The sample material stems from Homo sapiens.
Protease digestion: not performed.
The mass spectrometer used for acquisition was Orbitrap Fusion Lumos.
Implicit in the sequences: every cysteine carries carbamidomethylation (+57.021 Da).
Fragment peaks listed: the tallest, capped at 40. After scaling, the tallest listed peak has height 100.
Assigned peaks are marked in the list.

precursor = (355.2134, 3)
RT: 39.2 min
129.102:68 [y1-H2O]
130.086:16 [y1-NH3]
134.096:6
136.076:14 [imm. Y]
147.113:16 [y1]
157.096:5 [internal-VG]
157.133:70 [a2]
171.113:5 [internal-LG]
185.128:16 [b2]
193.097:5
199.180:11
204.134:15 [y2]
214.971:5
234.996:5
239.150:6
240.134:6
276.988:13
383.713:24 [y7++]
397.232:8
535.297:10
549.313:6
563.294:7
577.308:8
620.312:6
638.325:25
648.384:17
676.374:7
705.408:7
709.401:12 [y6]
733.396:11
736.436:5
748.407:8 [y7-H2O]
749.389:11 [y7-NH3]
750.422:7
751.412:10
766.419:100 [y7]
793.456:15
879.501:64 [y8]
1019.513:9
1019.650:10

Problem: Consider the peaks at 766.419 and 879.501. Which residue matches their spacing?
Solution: Observed 113.082, residue mass 113.084, matched to leucine or isoleucine (L/I).

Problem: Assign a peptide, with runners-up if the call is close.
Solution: AILGYRSVGK 99%

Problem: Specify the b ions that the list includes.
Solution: b2.

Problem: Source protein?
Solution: GTP-binding protein Rheb (RHEB, Q15382), residues 10 to 19.

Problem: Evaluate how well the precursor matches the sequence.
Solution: Theory gives m/z 355.2135; the error is then -0.2 ppm.

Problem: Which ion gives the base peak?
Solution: It is y7 at m/z 766.419: the last 7 residues (GYRSVGK), charge 1+.